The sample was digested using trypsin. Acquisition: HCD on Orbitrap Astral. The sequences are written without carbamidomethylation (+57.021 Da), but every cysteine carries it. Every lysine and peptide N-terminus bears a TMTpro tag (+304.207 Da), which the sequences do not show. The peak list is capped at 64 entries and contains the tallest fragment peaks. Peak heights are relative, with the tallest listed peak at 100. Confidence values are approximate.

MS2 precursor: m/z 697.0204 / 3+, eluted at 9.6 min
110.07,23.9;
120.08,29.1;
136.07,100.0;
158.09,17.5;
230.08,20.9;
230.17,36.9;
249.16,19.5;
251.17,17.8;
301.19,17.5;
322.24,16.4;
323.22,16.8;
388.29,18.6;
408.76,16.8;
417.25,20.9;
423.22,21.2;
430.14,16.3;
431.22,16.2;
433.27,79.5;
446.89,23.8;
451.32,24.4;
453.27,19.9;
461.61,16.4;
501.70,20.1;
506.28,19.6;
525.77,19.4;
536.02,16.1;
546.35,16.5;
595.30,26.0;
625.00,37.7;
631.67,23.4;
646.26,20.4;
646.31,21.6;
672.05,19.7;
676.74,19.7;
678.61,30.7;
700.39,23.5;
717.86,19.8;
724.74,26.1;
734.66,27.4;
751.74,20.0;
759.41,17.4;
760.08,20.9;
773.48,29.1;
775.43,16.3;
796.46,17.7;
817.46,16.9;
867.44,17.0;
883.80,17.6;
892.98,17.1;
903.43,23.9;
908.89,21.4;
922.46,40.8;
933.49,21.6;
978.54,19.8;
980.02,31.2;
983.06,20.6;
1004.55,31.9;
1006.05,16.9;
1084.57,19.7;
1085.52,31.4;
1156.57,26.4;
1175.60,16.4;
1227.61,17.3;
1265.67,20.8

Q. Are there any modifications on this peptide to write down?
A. No reportable modification.

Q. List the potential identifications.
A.
1. QLNDSAAYYLNDLER - confident, 99%

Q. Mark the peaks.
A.
y3+ 417.25
y5+ 646.31
y6+ 759.41
y7+ 922.46
y8+ 1085.52
y9+ 1156.57
y10+ 1227.61
b1+ 433.27
b2+ 546.35
b4+ 775.43
b6+ 933.49
b7+ 1004.55
y1-NH3+ 158.09
imm Y 136.07